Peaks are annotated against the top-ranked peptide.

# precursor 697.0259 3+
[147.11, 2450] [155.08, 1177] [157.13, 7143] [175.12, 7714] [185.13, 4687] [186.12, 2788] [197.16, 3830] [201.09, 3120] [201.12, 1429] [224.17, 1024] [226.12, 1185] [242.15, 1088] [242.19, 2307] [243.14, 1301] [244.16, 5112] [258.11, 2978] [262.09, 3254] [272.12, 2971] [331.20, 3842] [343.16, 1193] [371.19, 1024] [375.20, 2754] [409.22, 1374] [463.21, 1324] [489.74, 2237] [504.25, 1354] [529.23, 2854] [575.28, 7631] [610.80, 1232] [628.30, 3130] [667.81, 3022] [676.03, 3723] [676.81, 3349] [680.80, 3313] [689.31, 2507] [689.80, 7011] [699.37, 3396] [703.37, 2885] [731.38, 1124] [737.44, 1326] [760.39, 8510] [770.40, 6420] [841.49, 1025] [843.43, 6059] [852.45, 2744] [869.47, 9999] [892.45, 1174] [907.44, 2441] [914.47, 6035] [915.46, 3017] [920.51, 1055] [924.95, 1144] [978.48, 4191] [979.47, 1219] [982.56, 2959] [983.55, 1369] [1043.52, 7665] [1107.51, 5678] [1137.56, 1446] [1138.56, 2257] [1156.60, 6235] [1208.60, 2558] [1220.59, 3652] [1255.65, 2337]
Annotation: 175.12 = y1; 375.20 = y3; 504.25 = y4; 575.28 = y5; 703.37 = y6; 760.39 = y7; 907.44 = y8; 978.48 = y9; 489.74 = y9^2; 1107.51 = y10; 1220.59 = y11; 610.80 = y11^2; 731.38 = y14^2; 242.19 = b2; 699.37 = b7; 770.40 = b8; 869.47 = b9; 982.56 = b10; 843.43 = y8-CH4SO; 914.47 = y9-CH4SO; 1043.52 = y10-CH4SO; 1156.60 = y11-CH4SO; 224.17 = b2-H2O; 852.45 = b9-NH3; 242.15 = internal AAV; 258.11 = internal GEA; 272.12 = internal AEA; 343.16 = internal AEAA; 371.19 = internal IGEA
Peptide matches:
- KIGEAEAAVIEAM[Oxidation]GKAEAER [very strong, 99%]
Calculated monoisotopic mass: 2088.0521 Da | Precursor error: +1.8 ppm | Share of listed intensity explained: 55% | Protein: Flotillin-2 (FLOT2, Q14254) | Order not shown by the fragments: K1-I2, G3-E6, A18-E19

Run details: The sample was sourced from Homo sapiens. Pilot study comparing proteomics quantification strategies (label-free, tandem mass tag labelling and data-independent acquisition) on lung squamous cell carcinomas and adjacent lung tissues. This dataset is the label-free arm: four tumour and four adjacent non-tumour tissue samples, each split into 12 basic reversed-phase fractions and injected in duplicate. Recorded for this sample: material: lung tissue; clinical group: adjacent non-tumor lung; method: label-free LC-MS/MS, Q Exactive, basic reversed-phase fractionation; fraction: bRPLC fraction 02. Cleavage enzyme: trypsin. Acquired with HCD fragmentation.